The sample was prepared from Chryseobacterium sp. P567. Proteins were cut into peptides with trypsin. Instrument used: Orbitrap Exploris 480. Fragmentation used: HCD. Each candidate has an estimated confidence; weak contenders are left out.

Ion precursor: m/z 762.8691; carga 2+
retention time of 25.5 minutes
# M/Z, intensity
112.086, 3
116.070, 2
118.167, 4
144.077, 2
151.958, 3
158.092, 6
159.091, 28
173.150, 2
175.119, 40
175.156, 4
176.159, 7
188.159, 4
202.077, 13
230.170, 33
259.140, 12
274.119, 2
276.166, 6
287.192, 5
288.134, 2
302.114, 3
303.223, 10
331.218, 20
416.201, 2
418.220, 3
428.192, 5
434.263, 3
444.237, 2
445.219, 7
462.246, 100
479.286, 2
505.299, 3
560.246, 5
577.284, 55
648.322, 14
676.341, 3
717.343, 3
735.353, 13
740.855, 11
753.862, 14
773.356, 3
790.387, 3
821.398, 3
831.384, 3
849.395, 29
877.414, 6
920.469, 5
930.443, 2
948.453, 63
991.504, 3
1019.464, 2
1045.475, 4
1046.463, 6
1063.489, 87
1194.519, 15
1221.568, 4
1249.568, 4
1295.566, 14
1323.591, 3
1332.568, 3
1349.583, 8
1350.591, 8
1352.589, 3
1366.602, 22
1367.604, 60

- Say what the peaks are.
  175.12 (y1 +R), 276.17 (y2 +T), 462.25 (y3 +W), 676.34 (y5 +VD), 790.39 (y6 +N), 877.41 (y7 +S), 1194.52 (y10 +MDA), 331.22 (b1 +(tmt)-T), 577.28 (b3 +MD), 648.32 (b4 +A), 735.35 (b5 +S), 849.40 (b6 +N), 1063.49 (b8 +VD), 1249.57 (b9 +W), 158.09 (y1-NH3), 259.14 (y2-NH3), 444.24 (y3-H2O), 445.22 (y3-NH3), 560.25 (y4-NH3), 773.36 (y6-NH3), 717.34 (b5-H2O), 831.38 (b6-H2O), 1045.48 (b8-H2O), 1046.46 (b8-NH3), 303.22 (a1), 434.26 (a2), 821.40 (a6), 1221.57 (a9), 753.86 (parent-H2O++), 274.12 (int(DW-CO)), 288.13 (int(WT)), 302.11 (int(DW)), 112.09 (Imm-R-NH3), 159.09 (Imm-W), 230.17 (whole tag)

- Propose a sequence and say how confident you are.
  (tmt)-TMDASNVDWTR
P(correct): 99%

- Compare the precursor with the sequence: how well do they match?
  Theoretical m/z = 762.8693, thus error = -0.3 ppm.

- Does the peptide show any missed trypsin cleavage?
  None were missed.

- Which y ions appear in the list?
  y1, y2, y3, y5, y6, y7 and y10.

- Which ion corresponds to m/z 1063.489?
  m/z 1063.489 corresponds to b8, i.e. the first 8 residues (TMDASNVD), charge 1+.